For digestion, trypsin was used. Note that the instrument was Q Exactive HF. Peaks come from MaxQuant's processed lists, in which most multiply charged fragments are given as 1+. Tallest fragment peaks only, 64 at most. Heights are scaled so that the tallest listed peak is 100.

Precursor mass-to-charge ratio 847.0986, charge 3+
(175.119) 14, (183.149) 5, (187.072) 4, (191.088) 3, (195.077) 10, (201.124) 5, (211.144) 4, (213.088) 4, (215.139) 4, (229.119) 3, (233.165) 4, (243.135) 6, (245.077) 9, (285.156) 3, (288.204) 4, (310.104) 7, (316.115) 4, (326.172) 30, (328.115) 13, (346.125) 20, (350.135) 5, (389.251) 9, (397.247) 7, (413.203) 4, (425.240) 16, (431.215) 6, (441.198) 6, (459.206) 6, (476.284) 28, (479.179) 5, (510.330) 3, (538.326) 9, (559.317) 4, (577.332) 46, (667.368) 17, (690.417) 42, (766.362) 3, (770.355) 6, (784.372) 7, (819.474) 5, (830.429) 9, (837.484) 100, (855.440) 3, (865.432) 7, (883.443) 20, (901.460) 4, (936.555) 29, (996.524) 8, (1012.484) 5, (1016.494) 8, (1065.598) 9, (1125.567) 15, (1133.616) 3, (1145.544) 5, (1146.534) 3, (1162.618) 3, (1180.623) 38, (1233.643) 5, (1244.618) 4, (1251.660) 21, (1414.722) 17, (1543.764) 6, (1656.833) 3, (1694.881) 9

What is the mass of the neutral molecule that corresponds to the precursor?
Multiplying (m/z − 1.00728) by 3 gives a neutral mass of 2538.274 Da.

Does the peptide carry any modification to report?
Negative.

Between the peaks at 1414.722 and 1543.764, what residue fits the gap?
The two peaks differ by 129.042; this matches glutamate (E), residue mass 129.043.

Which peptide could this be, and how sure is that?
ETDLPLDVLEYADEVFLTSTLR, 0.99

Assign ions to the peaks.
175.119 y1+, 288.204 y2+, 389.251 y3+, 476.284 y4+, 577.332 y5+, 690.417 y6+, 837.484 y7+, 936.555 y8+, 1065.598 y9+, 1180.623 y10+, 1251.660 y11+, 1414.722 y12+, 1543.764 y13+, 346.125 b3+, 459.206 b4+, 784.372 b7+, 883.443 b8+, 996.524 b9+, 1125.567 b10+, 559.317 y5-H2O+, 819.474 y7-H2O+, 1162.618 y10-H2O+, 1233.643 y11-H2O+, 213.088 b2-H2O+, 328.115 b3-H2O+, 441.198 b4-H2O+, 766.362 b7-H2O+, 865.432 b8-H2O+, 431.215 a4+, 183.149 LP-CO internal, 187.072 AD internal, 201.124 DL-CO internal, 211.144 LP internal, 215.139 LT internal, 229.119 DL internal, 243.135 LE internal, 245.077 DE internal, 316.115 ADE internal, 326.172 DLP internal, 350.135 YAD internal, 425.240 PLDV internal, 479.179 EYAD internal, 538.326 PLDVL internal, 667.368 PLDVLE internal

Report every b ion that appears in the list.
b3, b4, b7, b8, b9 and b10.

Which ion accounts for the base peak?
The identity of the m/z 837.484 peak is y7+: the last 7 residues (FLTSTLR), charge 1+.

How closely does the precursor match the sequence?
The expected m/z is 847.0986, making the error -0.1 ppm.

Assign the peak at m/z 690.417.
The peak at m/z 690.417 belongs to y6+, i.e. the last 6 residues (LTSTLR), charge 1+.